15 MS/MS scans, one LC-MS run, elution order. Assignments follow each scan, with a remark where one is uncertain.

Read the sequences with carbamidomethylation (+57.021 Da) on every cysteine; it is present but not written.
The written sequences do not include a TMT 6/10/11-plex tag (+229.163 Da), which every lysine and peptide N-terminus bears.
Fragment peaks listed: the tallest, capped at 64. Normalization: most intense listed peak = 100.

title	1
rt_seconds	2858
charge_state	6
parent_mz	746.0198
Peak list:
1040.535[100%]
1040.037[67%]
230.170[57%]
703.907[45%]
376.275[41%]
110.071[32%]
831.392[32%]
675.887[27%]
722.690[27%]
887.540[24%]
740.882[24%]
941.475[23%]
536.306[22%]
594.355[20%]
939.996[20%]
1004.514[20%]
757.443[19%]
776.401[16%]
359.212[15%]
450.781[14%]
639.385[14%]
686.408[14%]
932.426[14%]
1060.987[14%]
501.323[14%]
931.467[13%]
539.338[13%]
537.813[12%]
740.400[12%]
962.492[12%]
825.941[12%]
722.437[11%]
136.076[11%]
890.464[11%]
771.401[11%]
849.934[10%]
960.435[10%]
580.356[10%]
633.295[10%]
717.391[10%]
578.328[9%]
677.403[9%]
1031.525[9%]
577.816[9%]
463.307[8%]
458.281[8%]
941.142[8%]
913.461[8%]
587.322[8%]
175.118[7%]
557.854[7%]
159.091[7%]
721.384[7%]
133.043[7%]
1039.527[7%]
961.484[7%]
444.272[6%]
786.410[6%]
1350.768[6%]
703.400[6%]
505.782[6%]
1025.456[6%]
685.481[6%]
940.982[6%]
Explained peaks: [(110.071, "imm. H"), (133.043, "imm. C(cam)"), (159.091, "imm. W"), (230.170, "tag ion"), (376.275, "y1"), (536.306, "y2"), (577.816, "y8-NH3++"), (721.384, "y4"), (932.426, "b15++"), (1060.987, "b17++")]
Sequence: TNVCGMIQGTRDDADWAHGDSSQPEQVDHTLVGQCK
Reliability: 60%

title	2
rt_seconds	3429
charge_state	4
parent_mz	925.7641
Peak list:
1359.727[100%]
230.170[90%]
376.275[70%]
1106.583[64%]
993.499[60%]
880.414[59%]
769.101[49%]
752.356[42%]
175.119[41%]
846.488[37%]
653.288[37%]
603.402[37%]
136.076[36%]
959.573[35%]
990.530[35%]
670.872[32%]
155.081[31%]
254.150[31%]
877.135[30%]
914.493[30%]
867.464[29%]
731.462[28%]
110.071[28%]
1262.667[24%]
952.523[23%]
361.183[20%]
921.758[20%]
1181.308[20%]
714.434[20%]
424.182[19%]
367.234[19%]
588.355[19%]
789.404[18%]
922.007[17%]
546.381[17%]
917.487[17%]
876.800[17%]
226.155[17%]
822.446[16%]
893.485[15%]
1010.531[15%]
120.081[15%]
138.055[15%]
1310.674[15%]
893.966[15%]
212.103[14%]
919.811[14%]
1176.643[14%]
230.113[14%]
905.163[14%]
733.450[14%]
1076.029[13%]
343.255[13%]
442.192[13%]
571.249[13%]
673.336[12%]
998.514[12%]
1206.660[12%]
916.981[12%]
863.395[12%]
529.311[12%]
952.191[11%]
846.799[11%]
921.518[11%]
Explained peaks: [(110.071, "imm. H"), (136.076, "imm. Y"), (230.170, "tag ion"), (376.275, "y1"), (546.381, "y3"), (603.402, "y4"), (670.872, "b10++"), (714.434, "y5-NH3"), (731.462, "y5"), (769.101, "b16+++"), (822.446, "b17+++"), (846.488, "y6"), (876.800, "b18+++"), (877.135, "b18+++ M+1"), (914.493, "b19+++"), (952.191, "b20+++"), (952.523, "b20+++ M+1"), (959.573, "y7"), (990.530, "b21+++")]
Sequence: EVATRPLTQDLLKHEDCYILDQGGLK
Reliability: 90%

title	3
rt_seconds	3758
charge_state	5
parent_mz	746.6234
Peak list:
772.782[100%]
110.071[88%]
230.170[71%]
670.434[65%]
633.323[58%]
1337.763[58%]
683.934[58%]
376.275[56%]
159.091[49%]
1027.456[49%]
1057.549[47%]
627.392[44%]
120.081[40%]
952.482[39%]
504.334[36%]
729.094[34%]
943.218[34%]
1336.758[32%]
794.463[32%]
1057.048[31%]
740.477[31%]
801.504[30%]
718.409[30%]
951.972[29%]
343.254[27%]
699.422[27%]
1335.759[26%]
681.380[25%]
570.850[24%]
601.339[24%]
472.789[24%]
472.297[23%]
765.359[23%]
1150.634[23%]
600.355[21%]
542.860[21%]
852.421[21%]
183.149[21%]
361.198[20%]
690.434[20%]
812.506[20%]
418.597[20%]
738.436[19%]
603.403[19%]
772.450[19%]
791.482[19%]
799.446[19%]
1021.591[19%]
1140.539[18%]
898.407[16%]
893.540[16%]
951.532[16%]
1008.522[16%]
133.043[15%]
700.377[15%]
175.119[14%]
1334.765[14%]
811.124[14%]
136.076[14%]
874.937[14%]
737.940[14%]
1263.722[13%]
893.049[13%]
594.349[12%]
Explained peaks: [(110.071, "imm. H"), (136.076, "imm. Y"), (159.091, "imm. W"), (175.119, "y1"), (230.170, "tag ion"), (361.198, "y2"), (418.597, "b7+++"), (472.789, "b4++"), (570.850, "b6++"), (627.392, "b7++"), (683.934, "b8++"), (700.377, "y5"), (740.477, "b9++"), (799.446, "y6"), (951.972, "y14++"), (952.482, "y14++ M+1"), (1008.522, "y15++"), (1057.048, "y16++"), (1057.549, "y16++ M+1")]
Sequence: GYKHPVLLLHPLGGWTKDDDVPLEWR
Reliability: 90%

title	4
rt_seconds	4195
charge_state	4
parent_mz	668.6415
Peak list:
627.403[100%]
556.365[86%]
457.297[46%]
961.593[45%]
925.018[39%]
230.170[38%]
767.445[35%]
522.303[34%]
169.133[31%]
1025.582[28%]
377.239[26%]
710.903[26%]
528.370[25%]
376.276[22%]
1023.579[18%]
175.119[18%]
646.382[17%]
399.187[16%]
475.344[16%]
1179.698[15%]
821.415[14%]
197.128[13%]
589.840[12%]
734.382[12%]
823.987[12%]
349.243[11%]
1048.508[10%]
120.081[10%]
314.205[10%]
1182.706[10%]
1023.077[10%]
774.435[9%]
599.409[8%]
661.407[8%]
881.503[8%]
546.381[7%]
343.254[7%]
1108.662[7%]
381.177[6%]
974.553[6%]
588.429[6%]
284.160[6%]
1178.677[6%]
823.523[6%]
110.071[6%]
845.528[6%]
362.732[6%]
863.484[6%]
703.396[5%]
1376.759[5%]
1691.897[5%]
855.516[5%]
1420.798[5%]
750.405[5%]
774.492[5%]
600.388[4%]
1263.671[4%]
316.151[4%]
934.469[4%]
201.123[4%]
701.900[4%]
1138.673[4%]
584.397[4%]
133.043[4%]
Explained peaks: [(120.081, "imm. F"), (169.133, "int PV-CO"), (175.119, "y1"), (197.128, "int PV"), (230.170, "tag ion"), (284.160, "int PVS"), (316.151, "int SDI"), (343.254, "b1"), (399.187, "int PVSD"), (457.297, "b2"), (522.303, "y4"), (528.370, "a3"), (556.365, "b3"), (589.840, "y8++"), (599.409, "a4"), (600.388, "int EIK"), (627.403, "b4"), (646.382, "y9++"), (701.900, "y10-H2O++"), (710.903, "y10++"), (734.382, "y6"), (767.445, "y11++"), (821.415, "y7"), (823.523, "b6"), (823.987, "y12++"), (881.503, "y13++"), (925.018, "y14++"), (974.553, "y15++"), (1023.077, "y16++"), (1023.579, "y16++ M+1"), (1025.582, "b8"), (1138.673, "b9"), (1178.677, "y8"), (1420.798, "y10")]
Sequence: LNVAPVSDIIEIKSPDTFVR
Reliability: 99%
Probable second peptide in the scan: FPFELVK, charge 2, m/z 669.42; its peaks: y1 376.276, y2 475.344, y3 588.429, b4 750.405, b5 863.484, y6 961.593

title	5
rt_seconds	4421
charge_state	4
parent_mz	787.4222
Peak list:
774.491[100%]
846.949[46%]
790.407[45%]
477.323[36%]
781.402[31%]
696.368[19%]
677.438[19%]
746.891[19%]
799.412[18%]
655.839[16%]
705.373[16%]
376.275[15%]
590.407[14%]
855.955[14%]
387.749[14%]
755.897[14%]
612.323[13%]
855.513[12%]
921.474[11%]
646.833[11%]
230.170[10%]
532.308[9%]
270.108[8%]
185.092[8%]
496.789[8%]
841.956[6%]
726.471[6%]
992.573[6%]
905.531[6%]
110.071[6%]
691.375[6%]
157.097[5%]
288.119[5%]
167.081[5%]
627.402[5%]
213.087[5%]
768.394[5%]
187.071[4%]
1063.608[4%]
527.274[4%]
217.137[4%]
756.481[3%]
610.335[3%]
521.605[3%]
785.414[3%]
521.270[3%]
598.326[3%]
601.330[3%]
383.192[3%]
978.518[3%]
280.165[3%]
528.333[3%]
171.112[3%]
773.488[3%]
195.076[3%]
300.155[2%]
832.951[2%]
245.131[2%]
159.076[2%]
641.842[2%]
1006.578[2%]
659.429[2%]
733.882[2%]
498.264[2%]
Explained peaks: [(110.071, "imm. H"), (157.097, "int PS-CO"), (159.076, "int GE-CO"), (167.081, "int PS-H2O"), (171.112, "int LG"), (185.092, "int PS"), (187.071, "int GE"), (217.137, "int LM-CO"), (230.170, "tag ion"), (245.131, "int LM"), (270.108, "int GET-H2O"), (288.119, "int GET"), (300.155, "int LGE"), (376.275, "y1"), (387.749, "y5++"), (477.323, "y2"), (496.789, "b7++"), (528.333, "b3"), (532.308, "b8++"), (590.407, "y3"), (612.323, "b9++"), (627.402, "b4"), (646.833, "b10-H2O++"), (655.839, "b10++"), (659.429, "y4-H2O"), (677.438, "y4"), (696.368, "b11-H2O++"), (705.373, "b11++"), (726.471, "b5"), (746.891, "b12-H2O++"), (755.897, "b12++"), (756.481, "y5-H2O"), (774.491, "y5"), (790.407, "b13-H2O++"), (799.412, "b13++"), (846.949, "b14-H2O++"), (855.513, "b6"), (855.955, "b14++"), (905.531, "y6"), (921.474, "b15++"), (992.573, "b7"), (1006.578, "y7"), (1063.608, "b8")]
Sequence: GLQVVEHACSVTSLMLGETMPSITK
Reliability: 99%

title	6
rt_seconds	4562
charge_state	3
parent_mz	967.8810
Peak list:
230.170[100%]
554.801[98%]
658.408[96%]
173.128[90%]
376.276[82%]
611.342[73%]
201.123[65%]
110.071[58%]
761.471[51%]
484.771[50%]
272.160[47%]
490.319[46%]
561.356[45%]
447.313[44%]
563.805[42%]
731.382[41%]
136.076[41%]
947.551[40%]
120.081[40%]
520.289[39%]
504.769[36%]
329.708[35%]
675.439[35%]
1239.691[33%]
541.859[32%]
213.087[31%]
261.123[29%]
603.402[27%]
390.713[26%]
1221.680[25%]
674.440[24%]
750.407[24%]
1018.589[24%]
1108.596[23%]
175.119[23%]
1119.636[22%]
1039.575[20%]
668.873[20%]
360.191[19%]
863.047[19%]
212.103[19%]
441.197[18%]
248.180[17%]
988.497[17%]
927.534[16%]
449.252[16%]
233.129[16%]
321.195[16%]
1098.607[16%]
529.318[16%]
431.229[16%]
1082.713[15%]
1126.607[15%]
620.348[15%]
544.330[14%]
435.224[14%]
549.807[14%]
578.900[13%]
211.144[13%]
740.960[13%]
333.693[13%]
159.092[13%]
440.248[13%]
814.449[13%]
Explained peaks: [(110.071, "imm. H"), (136.076, "imm. Y"), (159.092, "imm. W"), (173.128, "int SL-CO"), (201.123, "int SL"), (211.144, "int LP"), (230.170, "tag ion"), (233.129, "int PY-CO"), (261.123, "int PY"), (272.160, "int ASL"), (360.191, "int PYV"), (376.276, "y1"), (431.229, "int PYVA"), (440.248, "b6-H2O++"), (449.252, "b6++"), (484.771, "b7++"), (490.319, "y2"), (520.289, "b8++"), (554.801, "b9-H2O++"), (563.805, "b9++"), (603.402, "y3"), (611.342, "b10-H2O++"), (620.348, "b10++"), (668.873, "b11++"), (674.440, "y4"), (750.407, "b12++"), (761.471, "y5"), (947.551, "y6"), (1018.589, "y7"), (1039.575, "b8"), (1098.607, "a9"), (1108.596, "b9-H2O"), (1119.636, "y8"), (1126.607, "b9"), (1221.680, "b10-H2O"), (1239.691, "b10")]
Sequence: SLTHTQAASLPYVALTAWSAINK
Reliability: 99%

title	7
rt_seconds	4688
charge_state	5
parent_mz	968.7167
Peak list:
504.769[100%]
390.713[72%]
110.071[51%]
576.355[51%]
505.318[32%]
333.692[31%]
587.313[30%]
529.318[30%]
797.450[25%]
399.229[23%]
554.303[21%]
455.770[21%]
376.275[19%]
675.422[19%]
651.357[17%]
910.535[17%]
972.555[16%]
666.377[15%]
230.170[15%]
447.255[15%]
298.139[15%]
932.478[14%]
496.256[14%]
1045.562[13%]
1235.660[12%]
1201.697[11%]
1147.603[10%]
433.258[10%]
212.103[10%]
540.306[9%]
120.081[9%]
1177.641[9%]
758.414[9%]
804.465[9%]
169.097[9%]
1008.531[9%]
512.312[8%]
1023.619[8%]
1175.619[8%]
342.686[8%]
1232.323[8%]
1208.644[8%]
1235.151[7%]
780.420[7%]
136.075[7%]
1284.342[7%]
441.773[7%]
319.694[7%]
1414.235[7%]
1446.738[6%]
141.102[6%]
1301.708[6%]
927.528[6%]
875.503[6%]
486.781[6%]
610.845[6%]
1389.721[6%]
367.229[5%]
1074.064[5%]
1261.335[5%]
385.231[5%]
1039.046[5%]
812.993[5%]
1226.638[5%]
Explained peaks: [(110.071, "imm. H"), (120.081, "imm. F"), (136.075, "imm. Y"), (141.102, "int PA-CO"), (169.097, "int PA"), (230.170, "tag ion"), (298.139, "int PAE"), (342.686, "b4++"), (367.229, "b1"), (376.275, "y1"), (399.229, "b5++"), (455.770, "b6++"), (486.781, "y7++"), (505.318, "y2"), (512.312, "b7++"), (576.355, "y3"), (587.313, "b3"), (651.357, "b9++"), (675.422, "y4"), (797.450, "b5"), (804.465, "y5"), (875.503, "y6"), (910.535, "b6"), (972.555, "y7"), (1023.619, "b7"), (1301.708, "b9")]
Sequence: HGYPLILYDVFPDVCKEFKEAGEQVASSPAEVAEK
Reliability: 90%

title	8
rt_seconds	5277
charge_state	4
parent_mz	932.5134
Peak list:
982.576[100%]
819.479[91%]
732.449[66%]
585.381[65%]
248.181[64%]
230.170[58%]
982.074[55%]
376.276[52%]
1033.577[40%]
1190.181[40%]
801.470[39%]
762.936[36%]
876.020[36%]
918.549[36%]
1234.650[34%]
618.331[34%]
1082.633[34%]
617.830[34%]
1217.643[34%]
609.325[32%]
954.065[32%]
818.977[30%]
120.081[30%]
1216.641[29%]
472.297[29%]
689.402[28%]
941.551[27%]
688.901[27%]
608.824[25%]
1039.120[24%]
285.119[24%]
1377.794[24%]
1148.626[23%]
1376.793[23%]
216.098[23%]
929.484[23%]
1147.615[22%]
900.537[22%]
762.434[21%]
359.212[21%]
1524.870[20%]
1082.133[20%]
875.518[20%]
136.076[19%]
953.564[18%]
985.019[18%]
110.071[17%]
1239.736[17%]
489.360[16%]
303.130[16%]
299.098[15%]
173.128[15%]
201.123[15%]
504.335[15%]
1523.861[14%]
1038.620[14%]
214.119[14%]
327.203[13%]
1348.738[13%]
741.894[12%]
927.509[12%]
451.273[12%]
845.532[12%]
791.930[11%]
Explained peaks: [(110.071, "imm. H"), (120.081, "imm. F"), (230.170, "tag ion"), (376.276, "y1"), (489.360, "y2"), (741.894, "b11++"), (845.532, "y6")]
Sequence: RFPQHTIMAGNVVTGEMVEELILSGADIIK
Reliability: 60%

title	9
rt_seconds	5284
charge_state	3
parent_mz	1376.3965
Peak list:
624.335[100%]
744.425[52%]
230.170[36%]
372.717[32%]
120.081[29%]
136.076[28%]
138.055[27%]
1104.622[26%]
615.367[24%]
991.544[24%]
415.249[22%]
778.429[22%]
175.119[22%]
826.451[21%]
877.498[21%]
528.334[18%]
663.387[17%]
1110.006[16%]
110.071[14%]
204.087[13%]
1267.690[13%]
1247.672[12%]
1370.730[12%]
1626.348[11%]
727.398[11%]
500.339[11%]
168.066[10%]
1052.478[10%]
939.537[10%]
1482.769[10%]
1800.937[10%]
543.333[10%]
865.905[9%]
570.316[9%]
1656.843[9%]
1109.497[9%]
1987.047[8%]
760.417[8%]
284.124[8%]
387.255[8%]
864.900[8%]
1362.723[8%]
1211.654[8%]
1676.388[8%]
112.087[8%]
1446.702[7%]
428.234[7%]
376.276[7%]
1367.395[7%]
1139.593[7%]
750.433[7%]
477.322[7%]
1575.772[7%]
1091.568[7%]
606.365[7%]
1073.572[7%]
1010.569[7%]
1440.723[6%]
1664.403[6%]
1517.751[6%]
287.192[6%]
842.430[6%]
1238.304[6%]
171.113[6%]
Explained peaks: [(112.087, "imm. R-NH3"), (120.081, "imm. F"), (136.076, "imm. Y"), (171.113, "int IG"), (175.119, "y1"), (230.170, "tag ion"), (287.192, "b1"), (372.717, "y5++"), (387.255, "a2"), (415.249, "b2"), (428.234, "y3-NH3"), (500.339, "a3"), (528.334, "b3"), (570.316, "int WINR"), (615.367, "b4"), (624.335, "y10++"), (727.398, "y5-NH3"), (744.425, "y5"), (750.433, "a5"), (760.417, "b5-H2O"), (778.429, "b5"), (842.430, "y6-NH3"), (877.498, "b6"), (991.544, "b7"), (1104.622, "b8"), (1247.672, "y10"), (1267.690, "b9"), (1370.730, "precursor-NH3+++"), (1446.702, "y12-NH3"), (1482.769, "b12"), (1656.843, "b14")]
Sequence: GQISYVNLYSGASSPTILLSNIGVTDGIAFDWINRR
Reliability: 90%

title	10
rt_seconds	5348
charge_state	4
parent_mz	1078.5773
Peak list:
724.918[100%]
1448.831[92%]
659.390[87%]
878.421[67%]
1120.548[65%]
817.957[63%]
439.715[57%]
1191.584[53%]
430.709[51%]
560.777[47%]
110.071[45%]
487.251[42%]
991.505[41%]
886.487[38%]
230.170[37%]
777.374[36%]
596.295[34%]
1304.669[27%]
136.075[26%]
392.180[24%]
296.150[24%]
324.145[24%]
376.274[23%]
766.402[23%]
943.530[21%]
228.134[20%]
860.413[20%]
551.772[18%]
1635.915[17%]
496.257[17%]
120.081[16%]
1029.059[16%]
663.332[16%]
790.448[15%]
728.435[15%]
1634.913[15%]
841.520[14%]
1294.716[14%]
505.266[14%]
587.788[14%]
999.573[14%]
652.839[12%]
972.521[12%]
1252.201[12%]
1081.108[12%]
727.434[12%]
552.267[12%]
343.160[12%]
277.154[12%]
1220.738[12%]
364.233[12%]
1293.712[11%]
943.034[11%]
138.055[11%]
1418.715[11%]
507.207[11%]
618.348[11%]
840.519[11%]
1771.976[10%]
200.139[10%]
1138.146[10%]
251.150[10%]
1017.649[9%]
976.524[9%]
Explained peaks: [(110.071, "imm. H"), (120.081, "imm. F"), (136.075, "imm. Y"), (200.139, "int LN-CO"), (228.134, "int LN"), (230.170, "tag ion"), (251.150, "int IH"), (277.154, "int YL"), (296.150, "int HW-CO"), (324.145, "int HW"), (343.160, "int NLD"), (364.233, "int LIH"), (376.274, "y1"), (392.180, "int LDY"), (505.266, "int LDYL"), (507.207, "int DYLD"), (659.390, "y4"), (663.332, "b4"), (724.918, "y9++"), (777.374, "b5"), (790.448, "int PMGFK"), (817.957, "y10++"), (860.413, "b6-H2O"), (878.421, "b6"), (886.487, "y11++"), (943.034, "y12++"), (943.530, "y12++ M+1"), (991.505, "b7"), (999.573, "y13++"), (1081.108, "y14++"), (1120.548, "b8"), (1191.584, "b9"), (1220.738, "y7"), (1304.669, "b10"), (1418.715, "b11"), (1448.831, "y9"), (1634.913, "y10"), (1635.915, "y10 M+1"), (1771.976, "y11")]
Sequence: TACTNTLEALNLDYLDLYLIHWPMGFKPGEK
Reliability: 99%

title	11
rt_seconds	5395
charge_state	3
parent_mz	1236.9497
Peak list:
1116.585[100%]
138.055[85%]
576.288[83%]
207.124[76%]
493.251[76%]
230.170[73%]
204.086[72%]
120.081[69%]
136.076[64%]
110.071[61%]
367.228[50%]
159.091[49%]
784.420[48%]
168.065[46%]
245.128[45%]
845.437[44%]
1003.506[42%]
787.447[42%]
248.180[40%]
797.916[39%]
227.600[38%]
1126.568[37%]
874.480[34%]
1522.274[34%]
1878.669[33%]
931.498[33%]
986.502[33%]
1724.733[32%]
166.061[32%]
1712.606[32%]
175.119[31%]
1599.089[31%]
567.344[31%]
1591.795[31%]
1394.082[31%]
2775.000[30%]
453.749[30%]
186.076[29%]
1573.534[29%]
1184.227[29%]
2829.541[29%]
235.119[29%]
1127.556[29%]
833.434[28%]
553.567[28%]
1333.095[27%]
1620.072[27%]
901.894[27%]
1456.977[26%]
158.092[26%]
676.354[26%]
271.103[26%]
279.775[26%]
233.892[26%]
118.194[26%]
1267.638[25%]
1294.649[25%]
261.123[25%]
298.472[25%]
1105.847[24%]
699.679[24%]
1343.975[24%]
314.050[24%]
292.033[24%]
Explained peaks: [(110.071, "imm. H"), (120.081, "imm. F"), (136.076, "imm. Y"), (158.092, "y1-NH3"), (159.091, "imm. W"), (175.119, "y1"), (230.170, "tag ion"), (367.228, "b1"), (493.251, "b7-H2O++"), (567.344, "b3"), (576.288, "y4"), (797.916, "b12++"), (833.434, "b13++"), (845.437, "b5"), (931.498, "b15-H2O++"), (1003.506, "b7"), (1116.585, "b8")]
Sequence: HTVYDGTLPHPFALTIFEDTVFWTDWNTR
Reliability: 90%

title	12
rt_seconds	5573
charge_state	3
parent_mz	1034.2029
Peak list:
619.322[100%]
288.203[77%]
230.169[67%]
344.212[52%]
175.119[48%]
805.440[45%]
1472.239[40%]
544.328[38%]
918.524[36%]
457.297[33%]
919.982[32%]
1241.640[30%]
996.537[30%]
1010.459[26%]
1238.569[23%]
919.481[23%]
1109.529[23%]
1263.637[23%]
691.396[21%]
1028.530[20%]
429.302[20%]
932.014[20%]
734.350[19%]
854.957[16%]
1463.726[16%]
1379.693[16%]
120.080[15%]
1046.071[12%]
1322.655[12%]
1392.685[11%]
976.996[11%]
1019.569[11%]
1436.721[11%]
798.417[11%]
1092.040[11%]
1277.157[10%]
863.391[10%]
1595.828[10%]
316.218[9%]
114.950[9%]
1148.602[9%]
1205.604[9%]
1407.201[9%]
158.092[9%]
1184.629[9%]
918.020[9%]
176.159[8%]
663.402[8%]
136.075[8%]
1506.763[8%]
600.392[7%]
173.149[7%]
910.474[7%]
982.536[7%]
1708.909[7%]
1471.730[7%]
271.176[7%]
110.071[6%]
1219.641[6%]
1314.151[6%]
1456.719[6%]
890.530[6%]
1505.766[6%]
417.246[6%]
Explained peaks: [(120.080, "imm. F"), (158.092, "y1-NH3"), (175.119, "y1"), (230.169, "tag ion"), (271.176, "y2-NH3"), (288.203, "y2"), (316.218, "a1"), (344.212, "b1"), (417.246, "y3"), (429.302, "a2"), (457.297, "b2"), (544.328, "b3"), (600.392, "int ELK"), (619.322, "y5"), (663.402, "a4"), (691.396, "b4"), (734.350, "y6"), (798.417, "y11++"), (805.440, "b5"), (854.957, "y12++"), (863.391, "y7"), (890.530, "a6"), (910.474, "y13-H2O++"), (918.524, "b6"), (919.481, "y13++"), (919.982, "y13++ M+1"), (932.014, "b12++"), (976.996, "y14++"), (996.537, "b13++"), (1010.459, "y8"), (1019.569, "b7"), (1028.530, "precursor-NH3+++"), (1046.071, "b14++"), (1092.040, "y16++"), (1109.529, "y9"), (1205.604, "y18++"), (1238.569, "y10"), (1241.640, "b17++"), (1263.637, "b9"), (1277.157, "b18++"), (1314.151, "y20-NH3++"), (1322.655, "y20++"), (1392.685, "b10"), (1407.201, "b20++"), (1505.766, "b11"), (1506.763, "b11 M+1"), (1595.828, "y11"), (1708.909, "y12")]
Sequence: NLSFNITEDELKEVFEDAMEIR
Reliability: 99%

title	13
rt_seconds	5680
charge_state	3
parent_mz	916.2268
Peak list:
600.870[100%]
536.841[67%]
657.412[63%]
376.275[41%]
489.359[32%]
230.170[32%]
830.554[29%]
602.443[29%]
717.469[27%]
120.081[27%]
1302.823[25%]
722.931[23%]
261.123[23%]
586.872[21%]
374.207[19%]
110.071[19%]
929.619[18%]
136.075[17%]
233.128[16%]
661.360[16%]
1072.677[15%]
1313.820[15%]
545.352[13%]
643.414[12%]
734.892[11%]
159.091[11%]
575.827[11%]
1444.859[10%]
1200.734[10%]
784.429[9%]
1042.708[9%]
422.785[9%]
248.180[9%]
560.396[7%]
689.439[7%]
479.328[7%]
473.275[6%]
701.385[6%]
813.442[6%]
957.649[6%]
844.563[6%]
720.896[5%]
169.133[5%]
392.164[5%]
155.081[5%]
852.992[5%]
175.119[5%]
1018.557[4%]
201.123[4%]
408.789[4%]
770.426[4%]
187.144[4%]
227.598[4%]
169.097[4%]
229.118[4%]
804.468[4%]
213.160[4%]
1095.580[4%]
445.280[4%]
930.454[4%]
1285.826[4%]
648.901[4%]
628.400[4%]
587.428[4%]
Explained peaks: [(136.075, "imm. Y"), (201.123, "int ID-CO"), (213.160, "int LV"), (229.118, "int ID"), (230.170, "tag ion"), (233.128, "int PY-CO"), (261.123, "int PY"), (374.207, "int PYL"), (376.275, "y1"), (392.164, "int MPY"), (422.785, "b4++"), (473.275, "int PYLV"), (479.328, "b5++"), (489.359, "y2"), (536.841, "b6++"), (587.428, "b1"), (600.870, "b7++"), (602.443, "y3"), (648.901, "b8-NH3++"), (657.412, "b8++"), (701.385, "int PYLVLD"), (717.469, "y4"), (722.931, "b9++"), (830.554, "y5"), (844.563, "b4"), (852.992, "b11++"), (929.619, "y6"), (957.649, "b5"), (1042.708, "y7"), (1072.677, "b6"), (1200.734, "b7"), (1285.826, "a8"), (1302.823, "y9"), (1313.820, "b8"), (1444.859, "b9")]
Sequence: KVSAIDQLMPYLVLDILK
Reliability: 99%

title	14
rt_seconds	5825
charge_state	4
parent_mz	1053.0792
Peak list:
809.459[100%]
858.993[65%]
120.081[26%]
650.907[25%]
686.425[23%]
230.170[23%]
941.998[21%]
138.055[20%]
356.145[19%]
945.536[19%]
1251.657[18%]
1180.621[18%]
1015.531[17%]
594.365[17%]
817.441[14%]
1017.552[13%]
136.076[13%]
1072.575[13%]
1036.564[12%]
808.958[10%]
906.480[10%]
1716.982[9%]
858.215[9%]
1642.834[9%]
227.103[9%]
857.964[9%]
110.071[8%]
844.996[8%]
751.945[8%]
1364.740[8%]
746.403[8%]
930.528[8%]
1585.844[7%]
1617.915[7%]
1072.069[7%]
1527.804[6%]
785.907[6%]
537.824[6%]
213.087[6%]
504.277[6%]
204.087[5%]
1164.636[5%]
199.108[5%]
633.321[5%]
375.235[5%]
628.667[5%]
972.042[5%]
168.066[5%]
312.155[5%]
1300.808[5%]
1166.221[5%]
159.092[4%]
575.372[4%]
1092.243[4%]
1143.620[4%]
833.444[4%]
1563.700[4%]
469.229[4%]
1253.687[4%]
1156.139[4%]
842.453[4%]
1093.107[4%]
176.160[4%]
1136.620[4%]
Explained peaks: [(110.071, "imm. H"), (120.081, "imm. F"), (159.092, "imm. W"), (230.170, "tag ion"), (575.372, "y3"), (785.907, "b13++"), (833.444, "b14-H2O++"), (842.453, "b14++"), (906.480, "b15++"), (941.998, "b16++"), (945.536, "y6"), (1015.531, "b17++"), (1072.069, "b18++"), (1072.575, "b18++ M+1"), (1143.620, "b9-NH3"), (1585.844, "y12")]
Sequence: SEAVAQVFVHGESLQAFLIAVVVPDVESLPSWAQK
Reliability: 90%

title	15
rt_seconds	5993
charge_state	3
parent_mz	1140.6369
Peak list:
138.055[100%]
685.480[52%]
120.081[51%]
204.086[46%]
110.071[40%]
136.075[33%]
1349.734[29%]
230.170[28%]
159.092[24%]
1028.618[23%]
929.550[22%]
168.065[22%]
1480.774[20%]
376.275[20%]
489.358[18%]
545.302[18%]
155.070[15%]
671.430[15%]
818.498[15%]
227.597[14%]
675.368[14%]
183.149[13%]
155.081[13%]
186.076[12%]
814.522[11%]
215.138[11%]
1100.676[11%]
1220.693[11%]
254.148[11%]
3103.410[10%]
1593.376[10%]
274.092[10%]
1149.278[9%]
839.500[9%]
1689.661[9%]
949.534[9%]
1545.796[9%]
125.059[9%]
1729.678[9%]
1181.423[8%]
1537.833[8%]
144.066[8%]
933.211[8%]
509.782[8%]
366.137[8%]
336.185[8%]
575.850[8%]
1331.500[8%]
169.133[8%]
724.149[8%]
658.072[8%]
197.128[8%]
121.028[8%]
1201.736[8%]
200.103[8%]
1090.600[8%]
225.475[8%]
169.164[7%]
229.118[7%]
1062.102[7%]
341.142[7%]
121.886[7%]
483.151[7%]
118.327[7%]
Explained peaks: [(120.081, "imm. F"), (230.170, "tag ion"), (254.148, "int PGV"), (376.275, "y1"), (489.358, "y2"), (671.430, "b5"), (685.480, "y4"), (814.522, "y5"), (818.498, "b6"), (929.550, "y6"), (949.534, "b7"), (1028.618, "y7"), (1220.693, "b10"), (1349.734, "b11"), (1480.774, "b12")]
Sequence: ALVGTFMSALEMPGVSLTLMLVDEPVLK
Reliability: 90%

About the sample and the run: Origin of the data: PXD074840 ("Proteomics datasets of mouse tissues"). Biological source: Mus musculus. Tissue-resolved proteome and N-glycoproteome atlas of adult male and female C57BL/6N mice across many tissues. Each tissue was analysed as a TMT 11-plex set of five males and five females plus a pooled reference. The digest was prepared with trypsin. Mass spectrometer Orbitrap Exploris 240, fragmentation HCD.